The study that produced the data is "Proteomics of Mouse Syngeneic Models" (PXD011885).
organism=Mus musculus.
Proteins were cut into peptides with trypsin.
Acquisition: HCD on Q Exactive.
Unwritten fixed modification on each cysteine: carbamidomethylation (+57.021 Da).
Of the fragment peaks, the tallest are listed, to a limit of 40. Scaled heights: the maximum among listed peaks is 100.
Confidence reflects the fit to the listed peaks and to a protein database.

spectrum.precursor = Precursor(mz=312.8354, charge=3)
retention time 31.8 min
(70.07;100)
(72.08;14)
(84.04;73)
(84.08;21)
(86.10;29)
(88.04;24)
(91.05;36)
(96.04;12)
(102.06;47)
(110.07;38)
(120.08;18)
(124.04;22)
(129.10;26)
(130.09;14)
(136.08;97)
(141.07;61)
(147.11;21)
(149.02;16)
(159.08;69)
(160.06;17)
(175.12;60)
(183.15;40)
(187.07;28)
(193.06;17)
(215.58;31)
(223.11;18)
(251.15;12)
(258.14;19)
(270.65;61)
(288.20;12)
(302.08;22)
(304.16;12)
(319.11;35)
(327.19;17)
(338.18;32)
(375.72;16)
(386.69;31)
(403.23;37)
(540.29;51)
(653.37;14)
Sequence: GEPLHVER (prob. 99%)
Precursor error: +2.0 ppm | Explained intensity: 51% | Bonds covered: 6 of 7 | From protein: Tumor-associated calcium signal transducer 2 (Tacstd2, Q8BGV3) | Protein positions: 242-249 | Observed mass: 935.484 Da
Peak annotations: 70.07 P immonium | 84.04 E-18 immonium | 159.08 a2 | 270.65 y4^2 | 175.12 y1 | 540.29 y4 | 102.06 E immonium | 110.07 H immonium | 403.23 y3 | 86.10 L/I immonium | 187.07 b2 | 327.19 y5^2 | 375.72 y6^2 | 72.08 V immonium | 653.37 y5 | 251.15 int LH | 304.16 y2